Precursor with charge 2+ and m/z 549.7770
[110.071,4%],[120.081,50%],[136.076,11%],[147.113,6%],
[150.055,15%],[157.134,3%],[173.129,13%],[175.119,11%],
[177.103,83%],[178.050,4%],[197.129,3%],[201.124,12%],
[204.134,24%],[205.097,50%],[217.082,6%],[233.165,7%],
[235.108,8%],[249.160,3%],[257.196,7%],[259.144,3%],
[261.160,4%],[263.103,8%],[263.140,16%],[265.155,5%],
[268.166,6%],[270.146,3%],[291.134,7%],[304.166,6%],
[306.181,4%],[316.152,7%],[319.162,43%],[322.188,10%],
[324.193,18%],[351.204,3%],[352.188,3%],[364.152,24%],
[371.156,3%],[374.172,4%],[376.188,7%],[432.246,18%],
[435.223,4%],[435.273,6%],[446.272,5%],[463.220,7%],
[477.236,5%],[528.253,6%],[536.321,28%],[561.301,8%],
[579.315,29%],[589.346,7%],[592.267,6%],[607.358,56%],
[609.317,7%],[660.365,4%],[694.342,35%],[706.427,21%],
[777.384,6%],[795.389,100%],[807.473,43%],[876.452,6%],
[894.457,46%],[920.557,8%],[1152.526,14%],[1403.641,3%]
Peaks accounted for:
* 147.113 = y1 +K
* 204.134 = y2 +G
* 319.162 = y3 +D
* 432.246 = y4 +I
* 579.315 = y5 +F
* 694.342 = y6 +D
* 795.389 = y7 +T
* 894.457 = y8 +V
* 205.097 = b2 +GF
* 304.166 = b3 +V
* 561.301 = y5-H2O
* 777.384 = y7-H2O
* 876.452 = y8-H2O
* 177.103 = a2
* 173.129 = internal-VT-CO
* 201.124 = internal-VT
* 217.082 = internal-TD
* 233.165 = internal-FI-CO
* 235.108 = internal-DF-CO
* 261.160 = internal-FI
* 263.103 = internal-DF
* 316.152 = internal-VTD
* 364.152 = internal-TDF
* 376.188 = internal-DFI
* 463.220 = internal-FVTD
* 477.236 = internal-TDFI
* 120.081 = imm(F)
Best candidate: GFVTDFIDGK
Conf.: near certain, 99%
Mods: none; Intensity explained: 63%; Backbone bonds with an ion: 8 of 9; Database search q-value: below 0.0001; Source protein: protein disulfide-isomerase (g.27570, A0A1B6G600); Neutral mass: 1097.539 Da; Residues the ladder does not order: G1-F2

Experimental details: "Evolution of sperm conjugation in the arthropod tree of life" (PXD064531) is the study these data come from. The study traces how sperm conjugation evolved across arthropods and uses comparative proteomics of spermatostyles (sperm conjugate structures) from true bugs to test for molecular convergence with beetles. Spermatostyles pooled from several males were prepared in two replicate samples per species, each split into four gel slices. Sample details: organism: Cuerna striata; material: spermatostyles (pooled from several males); extract: SDS-PAGE gel slice, in-gel tryptic digest; fraction: gel slice 2. enzyme=trypsin. MS used: Orbitrap Fusion Lumos.